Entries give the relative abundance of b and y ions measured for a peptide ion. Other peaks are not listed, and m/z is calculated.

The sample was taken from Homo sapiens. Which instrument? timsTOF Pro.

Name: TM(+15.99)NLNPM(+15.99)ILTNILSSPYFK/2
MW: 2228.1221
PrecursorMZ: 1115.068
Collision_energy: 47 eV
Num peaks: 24
249.090 30 b2
294.181 24 y2
363.133 29 b3
476.217 95 b4
554.297 44 y4
590.260 100 b5
641.329 53 y5
687.313 22 b6
728.361 51 y6
834.348 35 b7
841.445 20 y7
947.432 12 b8
954.529 22 y8
1060.517 10 b9
1068.572 19 y9
1161.564 11 b10
1169.620 9 y10
1275.607 10 b11
1282.704 5 y11
1388.691 21 b12
1395.788 10 y12
1542.824 22 y13
1588.807 17 b14
1639.876 18 y14

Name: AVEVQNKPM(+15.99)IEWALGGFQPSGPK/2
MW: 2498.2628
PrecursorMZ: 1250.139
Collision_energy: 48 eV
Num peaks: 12
300.155 62 b3
399.224 88 b4
485.272 53 y5
527.282 100 b5
613.330 25 y6
641.325 28 b6
760.399 76 y7
769.420 46 b7
1058.563 13 y11
1126.593 12 b10
1244.642 57 y12
1255.635 79 b11

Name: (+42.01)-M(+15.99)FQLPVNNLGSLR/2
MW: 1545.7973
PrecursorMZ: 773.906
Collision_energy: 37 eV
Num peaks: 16
190.053 39 b1
288.203 37 y2
337.122 27 b2
375.235 30 y3
432.257 32 y4
465.180 82 b3
545.341 38 y5
578.264 57 b4
659.383 33 y6
675.317 30 b5
773.426 51 y7
774.385 31 b6
872.495 32 y8
969.548 100 y9
1082.632 38 y10
1357.759 26 y12

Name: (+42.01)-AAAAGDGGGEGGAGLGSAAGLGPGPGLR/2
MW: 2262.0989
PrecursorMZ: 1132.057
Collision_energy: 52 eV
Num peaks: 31
256.129 33 b3
327.166 15 b4
384.188 13 b5
442.277 13 y4
499.215 13 b6
499.299 5 y5
556.236 22 b7
596.352 40 y6
613.258 39 b8
653.373 100 y7
670.279 22 b9
766.457 11 y8
799.322 11 b10
823.478 25 y9
856.343 7 b11
894.516 16 y10
913.365 9 b12
965.553 10 y11
984.402 14 b13
1041.423 9 b14
1052.585 7 y12
1109.606 16 y13
1154.507 6 b15
1211.529 12 b16
1222.690 12 y14
1279.712 27 y15
1350.749 11 y16
1407.770 12 y17
1464.792 14 y18
1497.656 6 b20
1593.834 6 y19

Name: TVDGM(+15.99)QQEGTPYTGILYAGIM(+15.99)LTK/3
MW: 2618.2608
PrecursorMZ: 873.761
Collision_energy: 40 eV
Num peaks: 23
248.160 48 y2
316.150 53 b3
361.245 46 y3
456.747 56 y8 2+
508.280 38 y4
520.207 52 b5
621.364 46 y5
648.266 79 b6
648.865 69 y12 2+
678.385 48 y6
730.397 51 y13 2+
749.423 84 y7
776.324 27 b7
778.923 98 y14 2+
905.367 48 b8
912.486 100 y8
962.388 21 b9
1025.570 53 y9
1063.436 39 b10
1195.676 22 y11
1296.723 23 y12
1323.552 34 b12
1459.786 39 y13

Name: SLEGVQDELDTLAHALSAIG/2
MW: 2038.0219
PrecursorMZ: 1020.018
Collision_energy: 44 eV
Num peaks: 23
201.123 48 b2
260.160 21 y3
330.166 36 b3
347.193 39 y4
387.187 100 b4
460.277 7 y5
486.256 49 b5
531.314 53 y6
614.314 21 b6
668.373 36 y7
729.341 39 b7
739.410 36 y8
852.494 41 y9
858.384 46 b8
953.541 53 y10
971.468 37 b9
1068.568 42 y11
1181.652 25 y12
1187.543 26 b11
1300.627 29 b12
1310.695 17 y13
1425.722 21 y14
1553.781 27 y15

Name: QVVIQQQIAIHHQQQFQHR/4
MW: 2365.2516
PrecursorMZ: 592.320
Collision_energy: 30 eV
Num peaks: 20
312.178 59 y2
327.203 54 b3
440.236 50 y3
440.287 47 b4
554.773 36 y8 2+
568.345 8 b5
587.305 74 y4
623.303 100 y9 2+
679.845 39 y10 2+
696.404 27 b6
715.363 67 y5
771.905 45 y12 2+
824.462 48 b7
835.935 81 y13 2+
843.422 64 y6
899.964 18 y14 2+
963.993 70 y15 2+
971.481 27 y7
1108.540 16 y8
1245.598 24 y9

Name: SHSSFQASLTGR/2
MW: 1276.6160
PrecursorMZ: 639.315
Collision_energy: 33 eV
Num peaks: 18
225.098 65 b2
232.140 43 y2
312.130 20 b3
333.188 29 y3
399.162 40 b4
446.272 39 y4
533.304 55 y5
546.231 28 b5
604.341 78 y6
674.289 28 b6
732.400 65 y7
745.326 28 b7
832.358 36 b8
879.468 25 y8
945.442 23 b9
966.500 61 y9
1046.490 22 b10
1053.532 100 y10

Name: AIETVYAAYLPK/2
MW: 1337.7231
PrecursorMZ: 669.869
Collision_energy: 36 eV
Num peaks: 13
244.166 73 y2
314.171 77 b3
357.250 73 y3
415.219 81 b4
520.313 89 y4
591.350 69 y5
662.387 74 y6
677.350 33 b6
748.388 81 b7
825.451 100 y7
924.519 70 y8
1025.567 16 y9
1154.609 57 y10

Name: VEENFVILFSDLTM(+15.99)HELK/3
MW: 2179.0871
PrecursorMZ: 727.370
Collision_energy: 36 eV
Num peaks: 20
260.197 83 y2
444.236 54 y7 2+
472.204 25 b4
526.298 28 y4
618.800 62 y10 2+
619.272 100 b5
673.334 40 y5
675.342 71 y11 2+
718.341 30 b6
731.884 86 y12 2+
774.381 56 y6
781.418 56 y13 2+
887.466 20 y7
976.495 43 y16 2+
1002.492 46 y8
1041.017 47 y17 2+
1089.525 40 y9
1091.577 41 b9
1236.593 9 y10
1349.677 29 y11

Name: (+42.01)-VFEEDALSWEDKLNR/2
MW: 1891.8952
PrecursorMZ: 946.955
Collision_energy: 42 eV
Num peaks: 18
289.155 65 b2
289.162 61 y2
402.246 69 y3
418.197 100 b3
530.341 51 y4
547.240 29 b4
645.368 58 y5
662.267 69 b5
733.304 91 b6
774.410 12 y6
846.388 38 b7
933.420 29 b8
960.490 31 y7
1047.522 65 y8
1160.606 25 y9
1231.643 46 y10
1346.670 42 y11
1475.713 42 y12